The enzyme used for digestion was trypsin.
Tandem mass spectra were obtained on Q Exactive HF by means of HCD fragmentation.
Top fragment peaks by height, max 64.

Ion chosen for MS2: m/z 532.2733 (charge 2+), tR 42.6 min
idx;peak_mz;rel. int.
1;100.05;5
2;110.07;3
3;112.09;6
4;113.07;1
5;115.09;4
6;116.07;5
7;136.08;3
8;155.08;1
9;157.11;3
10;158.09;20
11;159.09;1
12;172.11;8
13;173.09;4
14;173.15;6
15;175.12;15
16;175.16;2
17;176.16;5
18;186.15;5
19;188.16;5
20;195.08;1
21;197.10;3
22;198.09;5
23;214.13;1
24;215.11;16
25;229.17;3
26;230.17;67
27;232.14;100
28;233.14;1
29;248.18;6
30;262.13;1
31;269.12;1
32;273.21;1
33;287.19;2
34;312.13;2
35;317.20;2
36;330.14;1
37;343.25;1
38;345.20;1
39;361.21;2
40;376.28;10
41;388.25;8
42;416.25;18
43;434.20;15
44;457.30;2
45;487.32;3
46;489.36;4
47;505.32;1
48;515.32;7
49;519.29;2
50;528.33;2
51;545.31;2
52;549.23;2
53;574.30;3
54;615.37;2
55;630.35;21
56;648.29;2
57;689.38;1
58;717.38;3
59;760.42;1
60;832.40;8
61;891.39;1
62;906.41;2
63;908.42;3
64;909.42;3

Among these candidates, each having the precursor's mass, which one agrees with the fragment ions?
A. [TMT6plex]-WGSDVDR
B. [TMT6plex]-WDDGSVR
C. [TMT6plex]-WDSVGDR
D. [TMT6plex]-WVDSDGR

Chosen: D ([TMT6plex]-WVDSDGR). b and y ions matched: 3 for A, 3 for B, 4 for C and 10 for D.

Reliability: 99%
What each peak is:
232.14,y2
230.17,whole tag
630.35,b3
158.09,y1-NH3
416.25,b1
215.11,y2-NH3
175.12,y1
434.20,y4
832.40,b5
388.25,a1
515.32,b2
112.09,immonium R-NH3
717.38,b4
487.32,a2
157.11,y1-H2O
648.29,y6
549.23,y5
214.13,y2-H2O
159.09,immonium W
330.14,y3-NH3
689.38,a4